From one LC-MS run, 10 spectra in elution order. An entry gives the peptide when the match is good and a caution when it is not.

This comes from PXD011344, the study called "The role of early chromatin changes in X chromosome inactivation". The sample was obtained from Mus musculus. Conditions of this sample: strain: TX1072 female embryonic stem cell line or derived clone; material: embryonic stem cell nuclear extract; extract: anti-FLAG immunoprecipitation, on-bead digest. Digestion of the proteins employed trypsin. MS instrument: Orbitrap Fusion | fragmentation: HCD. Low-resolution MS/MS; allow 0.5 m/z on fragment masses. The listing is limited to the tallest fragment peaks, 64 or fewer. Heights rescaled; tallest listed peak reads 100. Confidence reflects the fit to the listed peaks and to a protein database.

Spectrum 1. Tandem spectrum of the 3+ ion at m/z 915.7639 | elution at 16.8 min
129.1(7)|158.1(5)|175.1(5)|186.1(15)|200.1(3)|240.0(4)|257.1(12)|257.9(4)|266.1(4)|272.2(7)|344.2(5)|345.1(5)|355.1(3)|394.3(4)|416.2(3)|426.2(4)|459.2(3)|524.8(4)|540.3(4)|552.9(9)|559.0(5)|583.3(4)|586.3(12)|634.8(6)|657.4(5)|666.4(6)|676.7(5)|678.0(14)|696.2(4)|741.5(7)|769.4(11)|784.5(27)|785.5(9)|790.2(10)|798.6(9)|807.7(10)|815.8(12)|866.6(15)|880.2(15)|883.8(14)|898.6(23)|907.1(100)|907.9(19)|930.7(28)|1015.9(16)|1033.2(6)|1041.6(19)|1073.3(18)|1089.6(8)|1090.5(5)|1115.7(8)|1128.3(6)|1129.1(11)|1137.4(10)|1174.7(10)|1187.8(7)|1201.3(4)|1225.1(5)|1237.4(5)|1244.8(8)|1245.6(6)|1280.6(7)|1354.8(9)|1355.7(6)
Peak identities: 586.3 [y6]; 1354.8 [y14]; 678.0 [y14^2+]; 880.2 [y18^2+]; 930.7 [y19^2+]; 1073.3 [y22^2+]; 1137.4 [y23^2+]; 1201.3 [y24^2+]; 1244.8 [y25^2+]; 186.1 [b2]; 257.1 [b3]; 344.2 [b4]; 583.3 [b6-NH3]; 769.4 [b8-NH3]; 158.1 [a2]; 815.8 [y17^2+ or b17^2+]; 1015.9 [y21^2+ or b21^2+]; 1355.7 [y14 M+1]
Proposed peptide: NAASQQDAVTEGAM(+15.99)PAATGKDQPPSTGK via the M+1 peak, toss-up; NAASQQDAVTEGAM(+15.99)PAATGKDQ(+0.98)PPSTGK, long shot
The extra dalton could be deamidation or an isotope peak.

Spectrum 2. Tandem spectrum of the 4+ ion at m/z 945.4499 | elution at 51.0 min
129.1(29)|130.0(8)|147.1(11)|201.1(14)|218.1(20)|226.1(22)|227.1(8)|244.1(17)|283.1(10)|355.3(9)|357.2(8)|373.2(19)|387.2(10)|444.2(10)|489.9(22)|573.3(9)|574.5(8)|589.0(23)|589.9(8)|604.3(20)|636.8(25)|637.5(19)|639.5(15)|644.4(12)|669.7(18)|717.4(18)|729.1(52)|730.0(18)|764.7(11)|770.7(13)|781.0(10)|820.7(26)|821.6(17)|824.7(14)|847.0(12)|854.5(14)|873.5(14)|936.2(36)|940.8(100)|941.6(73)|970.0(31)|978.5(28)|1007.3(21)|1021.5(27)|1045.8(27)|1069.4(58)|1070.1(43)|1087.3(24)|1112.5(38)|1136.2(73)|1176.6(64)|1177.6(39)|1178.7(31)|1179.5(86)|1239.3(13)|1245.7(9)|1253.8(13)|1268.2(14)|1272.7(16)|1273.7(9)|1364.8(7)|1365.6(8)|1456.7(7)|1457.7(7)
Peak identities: 147.1 [y1]; 218.1 [y2]; 604.3 [y6]; 717.4 [y7]; 636.8 [y13^2+]; 1456.7 [y15]; 729.1 [y15^2+]; 1087.3 [y22^2+]; 970.0 [y28^3+]; 1007.3 [y29^3+]; 1045.8 [y30^3+]; 1112.5 [y32^3+]; 1136.2 [y33^3+]; 244.1 [b2]; 373.2 [b3]; 444.2 [b4]; 573.3 [b5]; 644.4 [b6]; 847.0 [b15^2+]; 1253.8 [b23^2+]; 1021.5 [b29^3+]; 129.1 [y1-H2O]; 201.1 [y2-NH3]; 226.1 [b2-H2O]; 355.3 [b3-H2O]; 764.7 [y16^2+ or y23-H2O^3+]; 1069.4 [b19^2+ or y31^3+]; 1272.7 [y13 or y25^2+]; 1457.7 [y15 M+1]
Proposed peptide: DKEAEADLSFQSFHSTQTDLAPSPGKASDIPSSDAK via the M+1 peak, near certain
Explained intensity: 44% | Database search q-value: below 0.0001 | Taxon: Mus musculus

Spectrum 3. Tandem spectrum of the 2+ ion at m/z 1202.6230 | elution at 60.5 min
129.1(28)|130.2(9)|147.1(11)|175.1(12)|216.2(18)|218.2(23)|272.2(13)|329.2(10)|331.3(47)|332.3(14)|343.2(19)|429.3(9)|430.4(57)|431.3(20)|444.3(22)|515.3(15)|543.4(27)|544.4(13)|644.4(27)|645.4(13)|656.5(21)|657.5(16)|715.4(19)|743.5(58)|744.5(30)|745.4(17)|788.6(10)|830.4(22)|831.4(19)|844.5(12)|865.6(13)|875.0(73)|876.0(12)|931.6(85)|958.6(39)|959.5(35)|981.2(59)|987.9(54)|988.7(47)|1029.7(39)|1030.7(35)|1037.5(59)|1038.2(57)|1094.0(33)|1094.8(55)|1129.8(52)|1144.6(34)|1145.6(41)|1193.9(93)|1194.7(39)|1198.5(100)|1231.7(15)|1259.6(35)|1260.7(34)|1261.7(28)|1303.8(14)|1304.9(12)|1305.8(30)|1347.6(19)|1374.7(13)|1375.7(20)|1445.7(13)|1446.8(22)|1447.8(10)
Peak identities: 147.1 [y1]; 218.2 [y2]; 331.3 [y3]; 430.4 [y4]; 543.4 [y5]; 656.5 [y6]; 1145.6 [y11]; 1260.7 [y12]; 1446.8 [y13]; 981.2 [y18^2+]; 216.2 [b2]; 329.2 [b3]; 444.3 [b4]; 515.3 [b5]; 644.4 [b6]; 743.5 [b7]; 830.4 [b8]; 958.6 [b9]; 1144.6 [b10]; 1259.6 [b11]; 1374.7 [b12]; 875.0 [b16^2+]; 931.6 [b17^2+]; 1129.8 [b21^2+]; 129.1 [y1-H2O]; 715.4 [a7]; 1231.7 [a11]; 1193.9 [prec-H2O^2+]; 431.3 [y4 M+1]; 544.4 [y5 M+1]; 645.4 [b6 M+1]; 744.5 [b7 M+1]; 1261.7 [y12 M+1]; 1447.8 [y13 M+1]
Proposed peptide: SKLDAEVSKWDDSGN(+0.98)DIIVLAK, likely

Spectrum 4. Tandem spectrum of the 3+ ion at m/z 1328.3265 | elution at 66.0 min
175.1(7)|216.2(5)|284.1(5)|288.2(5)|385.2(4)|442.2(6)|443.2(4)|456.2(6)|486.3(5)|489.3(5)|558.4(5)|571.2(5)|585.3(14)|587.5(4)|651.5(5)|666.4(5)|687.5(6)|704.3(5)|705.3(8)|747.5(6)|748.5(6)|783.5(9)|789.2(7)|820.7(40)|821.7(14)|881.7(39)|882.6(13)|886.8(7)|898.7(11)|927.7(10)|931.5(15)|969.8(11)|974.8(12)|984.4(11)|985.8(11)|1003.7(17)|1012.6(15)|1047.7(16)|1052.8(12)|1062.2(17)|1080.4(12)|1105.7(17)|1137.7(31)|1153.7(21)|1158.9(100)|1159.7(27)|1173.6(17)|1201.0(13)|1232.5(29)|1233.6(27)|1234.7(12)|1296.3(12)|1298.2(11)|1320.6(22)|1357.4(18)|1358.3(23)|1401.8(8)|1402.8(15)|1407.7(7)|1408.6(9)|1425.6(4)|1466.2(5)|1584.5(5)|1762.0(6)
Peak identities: 585.3 [y5]; 1320.6 [y12]; 1407.7 [y13]; 783.5 [y15^2+]; 1762.0 [y17]; 881.7 [y17^2+]; 931.5 [y18^2+]; 486.3 [b5]; 747.5 [b7]; 898.7 [b17^2+]; 927.7 [b18^2+]; 984.4 [b19^2+]; 1012.6 [b20^2+]; 1062.2 [b21^2+]; 705.3 [y6-NH3]; 1402.8 [y28-H2O^2+]; 974.8 [b19-H2O^2+]; 1052.8 [b21-H2O^2+]; 1158.9 [y23-H2O^2+ or y23-NH3^2+]; 1201.0 [b24-H2O^2+ or b24-NH3^2+]
Proposed peptide: NRGTGFNQNN(+0.98)GTGSENFGLGVVPVSASPSSVEVHPVLEK, long shot; NRGTGFNQNNGTGSENFGLGVVPVSASPSSVEVHPVLEK via the M+1 peak, long shot; NRGTGFN(+0.98)QNNGTGSENFGLGVVPVSASPSSVEVHPVLEK, long shot; NRGTGFNQ(+0.98)NNGTGSENFGLGVVPVSASPSSVEVHPVLEK, long shot

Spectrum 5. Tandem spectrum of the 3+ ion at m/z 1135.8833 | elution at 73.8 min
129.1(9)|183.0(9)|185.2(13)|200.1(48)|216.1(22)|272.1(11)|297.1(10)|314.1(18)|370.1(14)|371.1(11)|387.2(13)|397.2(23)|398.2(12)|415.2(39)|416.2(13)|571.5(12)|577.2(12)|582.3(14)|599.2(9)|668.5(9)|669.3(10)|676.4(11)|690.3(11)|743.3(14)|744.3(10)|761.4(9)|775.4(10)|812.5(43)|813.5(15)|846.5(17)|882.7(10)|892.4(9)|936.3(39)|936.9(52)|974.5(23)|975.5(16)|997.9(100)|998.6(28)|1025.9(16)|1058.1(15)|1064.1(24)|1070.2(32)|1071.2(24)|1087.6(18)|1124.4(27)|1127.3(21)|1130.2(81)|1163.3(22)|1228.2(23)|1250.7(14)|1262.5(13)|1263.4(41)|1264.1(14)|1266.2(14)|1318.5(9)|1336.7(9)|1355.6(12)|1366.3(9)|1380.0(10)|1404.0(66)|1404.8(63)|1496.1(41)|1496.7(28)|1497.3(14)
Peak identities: 272.1 [y2]; 577.2 [y5]; 676.4 [y6]; 775.4 [y7]; 846.5 [y8]; 974.5 [y9]; 1087.6 [y10]; 1250.7 [y11]; 1070.2 [y19^2+]; 1163.3 [y21^2+]; 1262.5 [y23^2+]; 1404.0 [y26^2+]; 936.3 [y26^3+]; 1496.1 [y28^2+]; 997.9 [y28^3+]; 200.1 [b2]; 314.1 [b3]; 415.2 [b4]; 599.2 [b6]; 183.0 [b2-NH3]; 297.1 [b3-NH3]; 397.2 [b4-H2O]; 582.3 [b6-NH3]; 387.2 [a4]; 416.2 [b4 M+1]; 975.5 [y9 M+1]
Proposed peptide: AQNTPSPGQAQADSSSLEQEKYLQAVVSSMPR via the M+1 peak, toss-up; AQNTPSPGQ(+0.98)AQADSSSLEQEKYLQAVVSSMPR, long shot; AQNTPSPGQAQ(+0.98)ADSSSLEQEKYLQAVVSSMPR, long shot
Taxon: Mus musculus

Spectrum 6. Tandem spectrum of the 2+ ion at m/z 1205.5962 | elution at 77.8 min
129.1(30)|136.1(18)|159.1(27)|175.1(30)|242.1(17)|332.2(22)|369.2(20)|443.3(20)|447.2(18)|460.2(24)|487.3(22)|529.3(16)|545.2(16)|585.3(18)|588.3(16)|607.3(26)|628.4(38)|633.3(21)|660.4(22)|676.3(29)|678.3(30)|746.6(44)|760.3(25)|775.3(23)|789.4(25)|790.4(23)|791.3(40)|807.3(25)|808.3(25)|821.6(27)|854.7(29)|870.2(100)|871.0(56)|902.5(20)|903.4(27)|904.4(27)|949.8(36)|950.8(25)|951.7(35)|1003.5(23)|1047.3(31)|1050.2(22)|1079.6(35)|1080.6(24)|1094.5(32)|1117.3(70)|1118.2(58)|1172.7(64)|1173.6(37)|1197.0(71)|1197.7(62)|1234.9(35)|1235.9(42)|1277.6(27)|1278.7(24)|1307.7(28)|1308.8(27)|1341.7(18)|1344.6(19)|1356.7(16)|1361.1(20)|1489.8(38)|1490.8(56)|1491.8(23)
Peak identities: 175.1 [y1]; 633.3 [y5]; 746.6 [y6]; 1277.6 [y10]; 1489.8 [y12]; 545.2 [b5]; 676.3 [b6]; 807.3 [b7]; 529.3 [y4-NH3]; 789.4 [b7-H2O]; 902.5 [b8-H2O]; 903.4 [b8-NH3]; 1197.0 [prec-NH3^2+]; 1278.7 [y10 M+1]
Proposed peptide: LTSENMMIPDFKQQISELER via the M+1 peak, very likely
Explained intensity: 21% | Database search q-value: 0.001 | Taxon: Mus musculus

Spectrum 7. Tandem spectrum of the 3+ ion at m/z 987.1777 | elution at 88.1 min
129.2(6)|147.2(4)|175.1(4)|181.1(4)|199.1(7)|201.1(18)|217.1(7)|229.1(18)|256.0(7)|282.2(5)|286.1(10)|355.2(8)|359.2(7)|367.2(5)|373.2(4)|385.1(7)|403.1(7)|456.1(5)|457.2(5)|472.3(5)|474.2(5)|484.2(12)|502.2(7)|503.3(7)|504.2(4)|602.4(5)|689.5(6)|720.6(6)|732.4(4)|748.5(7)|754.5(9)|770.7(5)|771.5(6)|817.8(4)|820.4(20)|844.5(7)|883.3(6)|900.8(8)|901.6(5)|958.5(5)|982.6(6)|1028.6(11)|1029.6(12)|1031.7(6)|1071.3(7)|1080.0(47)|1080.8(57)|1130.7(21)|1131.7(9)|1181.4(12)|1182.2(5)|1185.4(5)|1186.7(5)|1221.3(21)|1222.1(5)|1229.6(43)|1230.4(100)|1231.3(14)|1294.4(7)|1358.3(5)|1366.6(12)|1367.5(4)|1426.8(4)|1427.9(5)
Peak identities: 147.2 [y1]; 503.3 [y4]; 602.4 [y5]; 689.5 [y6]; 1029.6 [y9]; 1427.9 [y13]; 844.5 [y15^2+]; 1031.7 [y18^2+]; 1080.0 [y19^2+]; 1130.7 [y20^2+]; 754.5 [y20^3+]; 1181.4 [y21^2+]; 820.4 [y22^3+]; 1294.4 [y23^2+]; 1366.6 [y25^2+]; 229.1 [b2]; 286.1 [b3]; 373.2 [b4]; 502.2 [b5]; 129.2 [y1-H2O]; 355.2 [b4-H2O]; 484.2 [b5-H2O]; 201.1 [a2]; 1229.6 [y22^2+ or b23^2+]
Proposed peptide: VEGSEPTTPFNLFIGNLNPN(+0.98)KSVNELK, long shot; VEGSEPTTPFNLFIGN(+0.98)LNPNKSVNELK, long shot; VEGSEPTTPFNLFIGNLN(+0.98)PNKSVNELK, long shot; VEGSEPTTPFN(+0.98)LFIGNLNPNKSVNELK, long shot
Positional isomers that this scan does not fully resolve.
Taxon: Mus musculus

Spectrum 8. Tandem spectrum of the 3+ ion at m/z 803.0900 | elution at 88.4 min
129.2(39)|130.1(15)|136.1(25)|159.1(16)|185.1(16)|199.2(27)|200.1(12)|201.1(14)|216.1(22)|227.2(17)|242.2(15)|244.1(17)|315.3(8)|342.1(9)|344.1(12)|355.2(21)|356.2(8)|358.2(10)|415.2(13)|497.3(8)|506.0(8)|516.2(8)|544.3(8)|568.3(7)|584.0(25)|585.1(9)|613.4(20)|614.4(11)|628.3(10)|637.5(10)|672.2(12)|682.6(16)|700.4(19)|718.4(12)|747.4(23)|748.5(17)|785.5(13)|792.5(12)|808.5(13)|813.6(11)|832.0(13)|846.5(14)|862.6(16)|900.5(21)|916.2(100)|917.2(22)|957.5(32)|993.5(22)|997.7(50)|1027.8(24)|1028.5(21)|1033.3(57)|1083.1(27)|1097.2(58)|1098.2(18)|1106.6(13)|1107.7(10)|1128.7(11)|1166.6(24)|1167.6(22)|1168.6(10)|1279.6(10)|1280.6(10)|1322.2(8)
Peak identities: 244.1 [y2]; 315.3 [y3]; 516.2 [y5]; 613.4 [y6]; 700.4 [y7]; 813.6 [y8]; 900.5 [y9]; 1028.5 [y10]; 1166.6 [b10]; 584.0 [b10^2+]; 1279.6 [b11]; 129.2 [y1-H2O]; 227.2 [y2-NH3]; 506.0 [y10-H2O^2+]; 136.1 [Imm-Y]; 1167.6 [b10 M+1]; 1280.6 [b11 M+1]
Proposed peptide: TSRYETSLLDLVQSLSPNSAPK via the M+1 peak, near certain
Explained intensity: 25% | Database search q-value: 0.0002

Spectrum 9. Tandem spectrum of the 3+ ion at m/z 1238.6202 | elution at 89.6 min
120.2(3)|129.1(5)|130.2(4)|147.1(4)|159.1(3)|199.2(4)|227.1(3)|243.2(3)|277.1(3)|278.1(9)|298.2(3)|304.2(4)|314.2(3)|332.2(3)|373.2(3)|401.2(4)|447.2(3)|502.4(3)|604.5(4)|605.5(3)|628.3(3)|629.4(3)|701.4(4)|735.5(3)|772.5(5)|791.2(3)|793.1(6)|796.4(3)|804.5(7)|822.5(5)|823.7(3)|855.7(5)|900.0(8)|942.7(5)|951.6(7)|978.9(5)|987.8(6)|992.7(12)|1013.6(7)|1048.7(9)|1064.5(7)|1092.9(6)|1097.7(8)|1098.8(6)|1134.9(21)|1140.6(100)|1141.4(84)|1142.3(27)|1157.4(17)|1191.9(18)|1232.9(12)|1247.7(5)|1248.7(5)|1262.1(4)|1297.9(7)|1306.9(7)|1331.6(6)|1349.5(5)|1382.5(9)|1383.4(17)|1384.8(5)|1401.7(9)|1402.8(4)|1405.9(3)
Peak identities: 735.5 [y6]; 822.5 [y7]; 951.6 [y8]; 1064.5 [y9]; 1191.9 [y22^2+]; 1297.9 [y24^2+]; 900.0 [y25^3+]; 1405.9 [y26^2+]; 278.1 [b5^2+]; 1331.6 [b12]; 804.5 [y7-H2O]; 1401.7 [y12-NH3]; 199.2 [b2-NH3]; 120.2 [Imm-F]; 823.7 [y7 M+1]; 1402.8 [y12-NH3 M+1]
Proposed peptide: KSPLQYADICPDPSASCVTGFNQILLESHRPVQV via the M+1 peak, likely; KSPLQYADICPDPSASCVTGFN(+0.98)QILLESHRPVQV, long shot
The extra dalton could be deamidation or an isotope peak.
Taxon: Mus musculus

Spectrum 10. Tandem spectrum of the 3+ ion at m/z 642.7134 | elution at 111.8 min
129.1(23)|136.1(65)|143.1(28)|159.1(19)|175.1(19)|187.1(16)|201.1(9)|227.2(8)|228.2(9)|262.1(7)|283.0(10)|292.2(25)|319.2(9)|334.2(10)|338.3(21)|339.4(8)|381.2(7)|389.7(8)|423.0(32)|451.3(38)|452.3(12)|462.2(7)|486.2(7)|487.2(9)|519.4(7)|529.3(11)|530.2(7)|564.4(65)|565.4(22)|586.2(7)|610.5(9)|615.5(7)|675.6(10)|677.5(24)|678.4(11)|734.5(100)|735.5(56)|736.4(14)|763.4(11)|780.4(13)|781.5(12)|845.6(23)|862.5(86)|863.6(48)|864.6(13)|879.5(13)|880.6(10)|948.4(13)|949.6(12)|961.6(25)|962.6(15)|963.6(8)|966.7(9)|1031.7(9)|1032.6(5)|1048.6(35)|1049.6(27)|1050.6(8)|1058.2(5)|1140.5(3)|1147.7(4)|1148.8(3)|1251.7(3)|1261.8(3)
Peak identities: 175.1 [y1]; 262.1 [y2]; 564.4 [y5]; 1048.6 [y9]; 228.2 [b3]; 227.2 [b5^2+]; 338.3 [b4-H2O]; 565.4 [y5 M+1]; 1049.6 [y9 M+1]
Proposed peptide: GGLKPLIPTLEKNKSSSR via the M+1 peak, long shot